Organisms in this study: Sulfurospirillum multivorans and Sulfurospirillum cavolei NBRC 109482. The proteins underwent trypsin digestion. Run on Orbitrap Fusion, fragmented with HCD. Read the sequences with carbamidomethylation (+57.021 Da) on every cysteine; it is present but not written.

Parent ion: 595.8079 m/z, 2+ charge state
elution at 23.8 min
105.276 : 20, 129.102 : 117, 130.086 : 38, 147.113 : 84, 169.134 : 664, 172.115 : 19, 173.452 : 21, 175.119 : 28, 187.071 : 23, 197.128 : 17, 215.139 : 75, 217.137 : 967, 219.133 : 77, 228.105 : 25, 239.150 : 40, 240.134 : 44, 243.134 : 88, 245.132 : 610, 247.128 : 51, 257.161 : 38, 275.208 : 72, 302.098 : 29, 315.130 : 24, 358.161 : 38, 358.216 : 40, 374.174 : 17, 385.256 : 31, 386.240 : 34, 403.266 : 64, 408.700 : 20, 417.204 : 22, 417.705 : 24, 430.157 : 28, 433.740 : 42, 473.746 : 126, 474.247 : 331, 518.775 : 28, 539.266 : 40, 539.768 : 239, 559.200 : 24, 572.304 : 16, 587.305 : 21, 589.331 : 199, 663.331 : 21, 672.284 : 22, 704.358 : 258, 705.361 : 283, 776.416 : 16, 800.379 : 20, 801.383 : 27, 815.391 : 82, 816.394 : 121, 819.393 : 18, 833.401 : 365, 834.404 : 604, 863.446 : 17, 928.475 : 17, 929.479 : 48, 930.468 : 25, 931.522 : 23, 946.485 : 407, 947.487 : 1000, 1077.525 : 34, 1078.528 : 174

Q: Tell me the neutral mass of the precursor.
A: With 1.00728 as the proton mass, (m/z − 1.00728) × 2 = 1189.601 Da.

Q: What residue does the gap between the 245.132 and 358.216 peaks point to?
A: Gap: 113.084 | Match: leucine or isoleucine (L/I) | Residue mass: 113.084

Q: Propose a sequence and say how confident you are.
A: LMIEDGEQKK (0.99)

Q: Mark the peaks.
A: 217.137 -> a2, 245.132 -> b2, 946.485 -> y8, 833.401 -> y7, 704.358 -> y6, 589.331 -> y5, 473.746 -> y8(2+), 129.102 -> y1-18, 243.134 -> internal IE, 147.113 -> y1, 815.391 -> y7-18, 215.139 -> internal IE-28, 275.208 -> y2, 403.266 -> y3, 358.216 -> b3, 539.266 -> y9(2+), 257.161 -> internal QK, 130.086 -> y1-17, 358.161 -> internal IED, 1077.525 -> y9, 386.240 -> y3-17, 385.256 -> y3-18, 302.098 -> internal EDG, 430.157 -> internal DGEQ, 315.130 -> internal GEQ, 187.071 -> internal GE, 417.204 -> y7(2+), 374.174 -> internal MIE, 928.475 -> y8-18, 572.304 -> y5-17

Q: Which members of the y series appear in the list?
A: y1, y2, y3, y5, y6, y7, y8 and y9.